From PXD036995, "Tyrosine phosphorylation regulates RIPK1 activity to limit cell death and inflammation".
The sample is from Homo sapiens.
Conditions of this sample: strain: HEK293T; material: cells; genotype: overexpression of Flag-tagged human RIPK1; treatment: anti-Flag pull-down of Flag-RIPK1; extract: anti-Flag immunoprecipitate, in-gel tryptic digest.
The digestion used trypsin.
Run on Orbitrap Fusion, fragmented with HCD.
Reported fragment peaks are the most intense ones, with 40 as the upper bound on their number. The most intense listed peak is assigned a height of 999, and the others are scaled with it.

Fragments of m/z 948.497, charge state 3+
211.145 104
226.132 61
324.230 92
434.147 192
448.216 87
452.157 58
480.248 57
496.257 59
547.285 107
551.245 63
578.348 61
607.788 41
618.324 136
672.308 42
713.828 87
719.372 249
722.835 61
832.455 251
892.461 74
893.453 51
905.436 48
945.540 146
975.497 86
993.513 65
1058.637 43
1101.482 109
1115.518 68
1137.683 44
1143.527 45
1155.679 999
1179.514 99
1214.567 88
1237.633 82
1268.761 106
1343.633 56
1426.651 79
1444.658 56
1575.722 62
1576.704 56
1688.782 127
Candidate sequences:
1. C(+47.98)GSRPPPGFPGLETMLPLLLTAVSEGR: probable
Chemical formula: C124H203N33O39S2; Explained intensity: 77%; Order not shown by the fragments: C1-R4, P5-G11, P17-L18, S24-R27
Interpreted peaks:
211.145: int. LP
324.230: int. LPL
434.147: b4-H2O
448.216: y4
452.157: b4
496.257: int. PPPGF
547.285: y5
551.245: b11 2+
578.348: y11 2+
607.788: b12 2+
618.324: y6
672.308: b13 2+
713.828: b14-H2O 2+
719.372: y7
722.835: b14 2+
832.455: y8
945.540: y9
1101.482: b11
1155.679: y11
1214.567: b12
1268.761: y12
1426.651: b14-H2O
1444.658: b14
1688.782: b16